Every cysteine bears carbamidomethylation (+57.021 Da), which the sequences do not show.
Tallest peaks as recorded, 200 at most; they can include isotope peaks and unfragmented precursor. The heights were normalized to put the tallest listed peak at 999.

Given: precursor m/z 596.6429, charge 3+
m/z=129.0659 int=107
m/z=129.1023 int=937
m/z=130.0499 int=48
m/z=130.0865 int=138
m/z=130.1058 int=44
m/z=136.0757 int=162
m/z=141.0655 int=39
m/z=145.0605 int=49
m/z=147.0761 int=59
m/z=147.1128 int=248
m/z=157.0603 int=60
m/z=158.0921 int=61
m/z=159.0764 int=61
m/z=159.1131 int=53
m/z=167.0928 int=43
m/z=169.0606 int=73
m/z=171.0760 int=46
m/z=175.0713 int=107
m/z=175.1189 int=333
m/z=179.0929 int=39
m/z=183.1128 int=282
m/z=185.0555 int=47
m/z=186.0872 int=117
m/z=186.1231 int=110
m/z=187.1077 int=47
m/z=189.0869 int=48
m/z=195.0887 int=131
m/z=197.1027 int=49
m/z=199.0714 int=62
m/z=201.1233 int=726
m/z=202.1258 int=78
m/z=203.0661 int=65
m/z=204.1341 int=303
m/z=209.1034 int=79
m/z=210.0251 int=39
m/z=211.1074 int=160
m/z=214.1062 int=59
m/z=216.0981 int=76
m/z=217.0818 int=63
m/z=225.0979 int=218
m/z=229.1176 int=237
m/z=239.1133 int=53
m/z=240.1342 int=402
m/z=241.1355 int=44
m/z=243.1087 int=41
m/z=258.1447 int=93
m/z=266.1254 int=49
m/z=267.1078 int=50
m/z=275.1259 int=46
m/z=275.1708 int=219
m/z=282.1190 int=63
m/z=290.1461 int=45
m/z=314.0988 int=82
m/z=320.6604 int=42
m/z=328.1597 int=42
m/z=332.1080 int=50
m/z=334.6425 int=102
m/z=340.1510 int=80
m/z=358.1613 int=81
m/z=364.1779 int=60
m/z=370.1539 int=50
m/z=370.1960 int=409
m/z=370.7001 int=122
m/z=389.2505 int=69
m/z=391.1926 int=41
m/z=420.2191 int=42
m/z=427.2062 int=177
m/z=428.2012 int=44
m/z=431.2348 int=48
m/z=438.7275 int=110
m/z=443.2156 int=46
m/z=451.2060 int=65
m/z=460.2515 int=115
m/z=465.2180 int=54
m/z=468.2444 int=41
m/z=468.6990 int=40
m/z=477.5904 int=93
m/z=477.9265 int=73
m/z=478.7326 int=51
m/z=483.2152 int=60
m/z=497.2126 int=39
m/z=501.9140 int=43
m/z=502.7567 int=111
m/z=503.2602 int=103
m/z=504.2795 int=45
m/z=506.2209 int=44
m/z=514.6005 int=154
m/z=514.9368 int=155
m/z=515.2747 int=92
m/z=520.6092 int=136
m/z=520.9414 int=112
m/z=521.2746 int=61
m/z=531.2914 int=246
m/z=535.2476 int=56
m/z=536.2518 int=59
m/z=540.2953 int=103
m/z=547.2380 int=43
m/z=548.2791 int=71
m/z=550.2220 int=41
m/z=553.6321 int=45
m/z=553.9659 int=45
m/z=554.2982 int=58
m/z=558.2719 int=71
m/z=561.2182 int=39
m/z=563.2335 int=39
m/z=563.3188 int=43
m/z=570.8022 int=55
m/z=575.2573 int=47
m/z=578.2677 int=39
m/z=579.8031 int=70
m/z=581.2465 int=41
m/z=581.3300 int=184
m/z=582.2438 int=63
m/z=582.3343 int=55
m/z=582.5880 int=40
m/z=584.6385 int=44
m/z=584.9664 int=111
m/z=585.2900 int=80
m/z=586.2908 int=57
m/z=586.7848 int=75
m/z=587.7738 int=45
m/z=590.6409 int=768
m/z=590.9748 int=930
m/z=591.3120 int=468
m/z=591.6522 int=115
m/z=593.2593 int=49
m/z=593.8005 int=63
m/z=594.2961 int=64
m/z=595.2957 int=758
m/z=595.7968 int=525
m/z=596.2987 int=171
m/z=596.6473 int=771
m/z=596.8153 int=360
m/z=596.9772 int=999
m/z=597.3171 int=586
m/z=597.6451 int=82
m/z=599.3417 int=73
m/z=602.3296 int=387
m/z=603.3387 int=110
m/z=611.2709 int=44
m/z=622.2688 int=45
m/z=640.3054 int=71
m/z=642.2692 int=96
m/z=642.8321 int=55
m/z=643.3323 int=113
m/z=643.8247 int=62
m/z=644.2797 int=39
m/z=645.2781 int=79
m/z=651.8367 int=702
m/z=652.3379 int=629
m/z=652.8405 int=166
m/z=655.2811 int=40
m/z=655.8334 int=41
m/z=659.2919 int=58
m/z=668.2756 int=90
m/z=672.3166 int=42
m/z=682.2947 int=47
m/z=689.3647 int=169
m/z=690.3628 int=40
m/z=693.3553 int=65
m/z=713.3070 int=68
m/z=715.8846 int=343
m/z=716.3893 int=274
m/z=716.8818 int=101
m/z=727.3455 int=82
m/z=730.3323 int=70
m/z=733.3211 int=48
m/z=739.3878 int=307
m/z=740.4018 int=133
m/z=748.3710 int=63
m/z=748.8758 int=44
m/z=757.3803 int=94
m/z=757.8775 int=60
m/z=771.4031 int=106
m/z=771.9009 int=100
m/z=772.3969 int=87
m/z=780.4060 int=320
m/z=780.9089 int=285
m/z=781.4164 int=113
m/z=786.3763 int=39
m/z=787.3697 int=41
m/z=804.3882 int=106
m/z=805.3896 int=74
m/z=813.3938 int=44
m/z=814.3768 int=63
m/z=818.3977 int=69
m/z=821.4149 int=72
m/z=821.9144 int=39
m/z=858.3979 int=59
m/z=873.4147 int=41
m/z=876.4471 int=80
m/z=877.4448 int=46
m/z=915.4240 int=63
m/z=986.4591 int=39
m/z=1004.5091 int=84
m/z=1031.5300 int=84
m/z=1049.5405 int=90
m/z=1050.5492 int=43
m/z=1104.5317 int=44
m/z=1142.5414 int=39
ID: EVEKLGQGAHHAAGQAGK [0.99]
Formula: C75H122N26O25; Precursor mass error: -0.3 ppm; Bond coverage: 15 of 17; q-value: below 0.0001; Protein: Suprabasin (SBSN, Q6UWP8); Position in protein: 508-525; Protein's organism: Homo sapiens; Observed mass: 1786.907 Da
Ions assigned: int. GA = 129.0659, y1-H2O = 129.1023, y1-NH3 = 130.0865, y1-H2O isotope = 130.1058, y1 = 147.1128, int. GQ-CO = 158.0921, int. GQ = 186.0872, y2-H2O = 186.1231, y2-NH3 = 187.1077, a2 = 201.1233, a2 isotope = 202.1258, y2 = 204.1341, int. AH = 209.1034, b2-H2O = 211.1074, b2 = 229.1176, int. GQG = 243.1087, y3-NH3 = 258.1447, int. GAH = 266.1254, int. HH = 275.1259, y3 = 275.1708, int. AAGQ = 328.1597, b3-H2O = 340.1510, b3 = 358.1613, y8^2 = 370.1960, y8^2 isotope = 370.7001, y9^2 = 438.7275, y5 = 460.2515, b4-H2O = 468.2444, y15^3 = 477.5904, y15^3 isotope = 477.9265, y11^2 = 502.7567, y11^2 isotope = 503.2602, y16^3 = 520.6092, y16^3 isotope = 520.9414, y16^3 2nd isotope = 521.2746, y6 = 531.2914, y17^3 = 553.6321, y17^3 isotope = 553.9659, y17^3 2nd isotope = 554.2982, y12-NH3^2 = 558.2719, b5-H2O = 581.3300, b5-H2O isotope = 582.3343, y13-NH3^2 = 586.7848, prec-H2O^3 = 590.6409, prec-NH3^3 = 590.9748, prec-NH3^3 isotope = 591.3120, prec-NH3^3 2nd isotope = 591.6522, b11^2 = 593.8005, prec^3 = 596.6473, prec^3 isotope = 596.9772, prec^3 2nd isotope = 597.3171, b5 = 599.3417, y7 = 602.3296, y7 isotope = 603.3387, y14-NH3^2 = 643.3323, y14^2 = 651.8367, y14^2 isotope = 652.3379, y14^2 2nd isotope = 652.8405, b13-H2O^2 = 655.8334, b14^2 = 693.3553, y15^2 = 715.8846, y15^2 isotope = 716.3893, y8 = 739.3878, b15-H2O^2 = 748.3710, b15-H2O^2 isotope = 748.8758, b15^2 = 757.3803, b15^2 isotope = 757.8775, y16-H2O^2 = 771.4031, y16-H2O^2 isotope = 771.9009, y16-H2O^2 2nd isotope = 772.3969, y16^2 = 780.4060, y16^2 isotope = 780.9089, y16^2 2nd isotope = 781.4164, b17^2 = 821.4149, b17^2 isotope = 821.9144, y9 = 876.4471, y9 isotope = 877.4448, y11 = 1004.5091, b10-H2O = 1031.5300, b10 = 1049.5405, b10 isotope = 1050.5492

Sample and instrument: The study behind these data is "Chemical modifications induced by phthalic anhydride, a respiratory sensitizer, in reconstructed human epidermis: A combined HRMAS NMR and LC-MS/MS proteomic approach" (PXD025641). Biological source: Homo sapiens. Protease used: trypsin. What were the spectra measured on? Q Exactive HF.